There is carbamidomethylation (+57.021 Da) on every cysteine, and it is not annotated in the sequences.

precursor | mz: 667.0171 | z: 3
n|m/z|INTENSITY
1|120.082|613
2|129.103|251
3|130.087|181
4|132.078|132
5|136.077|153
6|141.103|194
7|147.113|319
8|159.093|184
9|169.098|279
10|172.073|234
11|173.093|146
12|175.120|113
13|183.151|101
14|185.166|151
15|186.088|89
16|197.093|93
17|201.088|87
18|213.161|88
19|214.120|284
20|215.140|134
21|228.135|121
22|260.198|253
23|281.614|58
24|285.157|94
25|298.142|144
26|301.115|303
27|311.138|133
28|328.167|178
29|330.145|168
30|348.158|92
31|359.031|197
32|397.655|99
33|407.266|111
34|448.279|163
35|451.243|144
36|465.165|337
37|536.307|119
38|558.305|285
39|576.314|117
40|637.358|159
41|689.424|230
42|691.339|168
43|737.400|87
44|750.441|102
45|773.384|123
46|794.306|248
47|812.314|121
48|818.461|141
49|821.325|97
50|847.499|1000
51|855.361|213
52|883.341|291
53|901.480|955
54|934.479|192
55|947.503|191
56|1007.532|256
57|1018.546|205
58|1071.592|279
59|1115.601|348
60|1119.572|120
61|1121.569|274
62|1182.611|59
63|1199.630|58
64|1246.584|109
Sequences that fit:
1. NGEWTIVQGLPIDDASRK 0.90
Theoretical neutral mass: 1998.0171 Da
Precursor error: +6.2 ppm
Backbone bonds with an ion: 8 of 17
Measured neutral mass: 1998.029 Da
Fragment annotation: 147.113 [y1]; 576.314 [y5]; 691.339 [y6]; 901.480 [y8]; 451.243 [y8^2]; 1071.592 [y10]; 1199.630 [y11]; 172.073 [b2]; 301.115 [b3]; 129.103 [y1-18]; 130.087 [y1-17]; 558.305 [y5-18]; 1182.611 [y11-17]; 934.479 [y17-17^2]; 285.157 [int(VQG)]; 159.093 [W immonium]

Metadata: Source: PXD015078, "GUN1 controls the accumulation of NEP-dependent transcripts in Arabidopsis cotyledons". Source species: Arabidopsis thaliana. Recorded for this sample: strain: Col-0; genotype: wild type; material: seedlings (cotyledons); treatment: lincomycin; time: 6 days after sowing; extract: soluble protein fraction. For digestion, trypsin was used. Analysis was carried out on Q Exactive.